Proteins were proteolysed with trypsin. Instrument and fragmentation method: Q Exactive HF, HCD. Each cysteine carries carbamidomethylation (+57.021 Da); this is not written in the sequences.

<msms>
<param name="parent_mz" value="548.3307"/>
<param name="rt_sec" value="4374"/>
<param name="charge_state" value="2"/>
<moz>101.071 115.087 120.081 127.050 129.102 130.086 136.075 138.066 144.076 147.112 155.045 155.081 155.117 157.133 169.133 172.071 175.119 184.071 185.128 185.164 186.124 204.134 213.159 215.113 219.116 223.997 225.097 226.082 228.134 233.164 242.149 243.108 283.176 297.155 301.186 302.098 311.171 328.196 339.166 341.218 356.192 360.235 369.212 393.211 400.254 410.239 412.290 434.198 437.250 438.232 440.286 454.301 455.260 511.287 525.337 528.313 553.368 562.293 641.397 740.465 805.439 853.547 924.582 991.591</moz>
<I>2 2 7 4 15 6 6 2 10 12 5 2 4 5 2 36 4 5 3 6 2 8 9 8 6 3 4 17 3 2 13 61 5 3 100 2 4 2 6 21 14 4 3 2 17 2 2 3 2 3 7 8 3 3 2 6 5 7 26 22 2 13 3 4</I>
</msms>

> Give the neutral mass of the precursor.
1094.647 Da, i.e. (m/z − 1.00728) × 2.

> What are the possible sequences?
NGALVLQVPGK (confidence 0.99)

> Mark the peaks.
101.071 (imm. Q), 129.102 (y1-H2O), 130.086 (y1-NH3), 144.076 (a2), 147.112 (y1), 155.045 (b2-NH3), 155.081 (PG internal), 157.133 (AL-CO internal), 172.071 (b2), 185.128 (AL internal), 185.164 (LV-CO internal), 186.124 (y2-H2O), 204.134 (y2), 213.159 (LV internal), 215.113 (a3), 225.097 (b3-H2O), 226.082 (b3-NH3), 228.134 (QV internal), 242.149 (LQ internal), 243.108 (b3), 283.176 (y3-H2O), 301.186 (y3), 328.196 (a4), 339.166 (b4-NH3), 341.218 (VLQ internal), 356.192 (b4), 400.254 (y4), 437.250 (b5-H2O), 438.232 (b5-NH3), 440.286 (VLQV internal), 454.301 (LVLQ internal), 455.260 (b5), 511.287 (y5-NH3), 528.313 (y5), 641.397 (y6), 740.465 (y7), 853.547 (y8), 924.582 (y9)

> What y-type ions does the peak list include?
y1, y2, y3, y4, y5, y6, y7, y8 and y9.